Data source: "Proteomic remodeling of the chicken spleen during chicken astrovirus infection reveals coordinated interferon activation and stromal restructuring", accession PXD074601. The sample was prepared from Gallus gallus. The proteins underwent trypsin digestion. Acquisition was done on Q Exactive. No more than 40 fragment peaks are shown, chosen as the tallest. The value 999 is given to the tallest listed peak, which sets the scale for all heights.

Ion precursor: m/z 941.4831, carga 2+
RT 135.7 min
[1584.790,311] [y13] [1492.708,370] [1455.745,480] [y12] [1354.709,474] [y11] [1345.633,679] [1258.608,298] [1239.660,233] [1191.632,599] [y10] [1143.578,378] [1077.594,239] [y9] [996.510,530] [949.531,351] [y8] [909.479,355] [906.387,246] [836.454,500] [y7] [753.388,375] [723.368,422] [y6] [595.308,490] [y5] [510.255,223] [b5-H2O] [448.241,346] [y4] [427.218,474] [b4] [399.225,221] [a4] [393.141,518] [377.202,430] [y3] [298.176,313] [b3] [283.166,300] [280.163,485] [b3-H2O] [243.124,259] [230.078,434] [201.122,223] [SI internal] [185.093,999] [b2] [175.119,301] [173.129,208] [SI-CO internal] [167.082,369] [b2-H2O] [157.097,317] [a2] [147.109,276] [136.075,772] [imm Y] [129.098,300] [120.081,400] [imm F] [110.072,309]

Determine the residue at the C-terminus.
K, lysine.

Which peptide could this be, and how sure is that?
PSIETYNQLLQFATEK
Confidence: 99%

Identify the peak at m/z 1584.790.
You are looking at y13 at m/z 1584.790, which corresponds to the last 13 residues (ETYNQLLQFATEK), charge 1+.